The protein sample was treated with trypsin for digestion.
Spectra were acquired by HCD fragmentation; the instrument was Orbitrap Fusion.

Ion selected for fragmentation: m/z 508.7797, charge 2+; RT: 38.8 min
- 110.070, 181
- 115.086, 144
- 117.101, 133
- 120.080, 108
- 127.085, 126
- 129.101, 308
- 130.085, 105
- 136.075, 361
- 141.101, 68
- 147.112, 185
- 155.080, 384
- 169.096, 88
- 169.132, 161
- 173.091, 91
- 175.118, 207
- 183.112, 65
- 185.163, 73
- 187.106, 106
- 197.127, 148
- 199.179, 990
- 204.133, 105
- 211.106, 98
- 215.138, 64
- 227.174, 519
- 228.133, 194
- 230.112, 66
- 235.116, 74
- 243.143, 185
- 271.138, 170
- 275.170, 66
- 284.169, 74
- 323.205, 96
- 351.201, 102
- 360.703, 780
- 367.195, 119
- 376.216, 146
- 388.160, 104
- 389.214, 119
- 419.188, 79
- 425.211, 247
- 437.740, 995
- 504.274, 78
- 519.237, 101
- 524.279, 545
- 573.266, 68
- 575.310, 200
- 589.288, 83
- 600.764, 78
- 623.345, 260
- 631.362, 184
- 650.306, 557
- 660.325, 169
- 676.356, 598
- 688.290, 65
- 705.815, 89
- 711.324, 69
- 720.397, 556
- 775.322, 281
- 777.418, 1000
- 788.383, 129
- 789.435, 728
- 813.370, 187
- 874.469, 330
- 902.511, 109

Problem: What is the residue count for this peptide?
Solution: Peptide length = 10 residues.

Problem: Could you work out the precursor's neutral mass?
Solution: Applying (m/z − 1.00728) × 2 yields 1015.545 Da.

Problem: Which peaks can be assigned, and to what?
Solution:
175.118 → y1
425.211 → y3
524.279 → y4
623.345 → y5
720.397 → y6
360.703 → y6++
777.418 → y7
389.214 → y7++
874.469 → y8
437.740 → y8++
115.086 → a2
351.201 → internal PGPV
136.075 → immonium Y

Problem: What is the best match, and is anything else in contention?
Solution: AAPGPVVSYR (99%)